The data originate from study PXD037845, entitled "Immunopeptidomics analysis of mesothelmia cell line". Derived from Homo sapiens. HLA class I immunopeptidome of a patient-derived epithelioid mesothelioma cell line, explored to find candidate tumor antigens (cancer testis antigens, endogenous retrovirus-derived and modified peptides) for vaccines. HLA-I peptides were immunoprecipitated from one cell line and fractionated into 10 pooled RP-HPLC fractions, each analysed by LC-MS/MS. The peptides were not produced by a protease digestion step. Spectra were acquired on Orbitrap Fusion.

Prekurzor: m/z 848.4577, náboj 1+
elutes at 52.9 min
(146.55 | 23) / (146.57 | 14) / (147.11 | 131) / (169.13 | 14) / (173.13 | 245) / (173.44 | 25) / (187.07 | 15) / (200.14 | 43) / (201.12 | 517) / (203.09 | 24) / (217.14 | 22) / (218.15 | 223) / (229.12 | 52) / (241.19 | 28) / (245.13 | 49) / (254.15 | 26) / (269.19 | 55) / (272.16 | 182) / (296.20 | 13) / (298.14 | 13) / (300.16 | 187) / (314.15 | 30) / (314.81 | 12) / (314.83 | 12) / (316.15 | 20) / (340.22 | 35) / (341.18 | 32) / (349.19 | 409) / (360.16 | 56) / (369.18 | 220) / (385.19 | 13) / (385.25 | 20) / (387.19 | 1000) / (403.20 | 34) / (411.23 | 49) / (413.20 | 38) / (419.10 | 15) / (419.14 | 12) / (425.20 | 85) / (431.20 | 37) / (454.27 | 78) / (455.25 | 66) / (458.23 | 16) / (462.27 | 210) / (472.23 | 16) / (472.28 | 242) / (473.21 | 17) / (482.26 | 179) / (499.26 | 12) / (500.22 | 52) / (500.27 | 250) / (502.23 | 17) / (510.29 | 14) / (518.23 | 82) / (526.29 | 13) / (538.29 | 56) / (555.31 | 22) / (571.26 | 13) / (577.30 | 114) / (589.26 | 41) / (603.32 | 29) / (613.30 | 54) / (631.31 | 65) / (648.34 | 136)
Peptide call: SLADIMAK - 99%
Modifications: none; Elemental formula: C36H65N9O12S; Monoisotopic mass: 847.4473 Da; Precursor mass error: +3.6 ppm; Matched intensity: 81%; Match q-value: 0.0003; Species: Homo sapiens; Precursor neutral mass: 847.450 Da
What each peak is:
147.11 y1
173.13 a2
187.07 internal AD
200.14 y2-18
201.12 b2
203.09 internal MA
217.14 internal IM-28
218.15 y2
229.12 internal DI
245.13 internal IM
272.16 b3
300.16 internal LAD
349.19 y3
360.16 internal DIM
369.18 b4-18
387.19 b4
431.20 internal ADIM
462.27 y4
472.28 a5
482.26 b5-18
500.27 b5
577.30 y5
603.32 a6
613.30 b6-18
631.31 b6
648.34 y6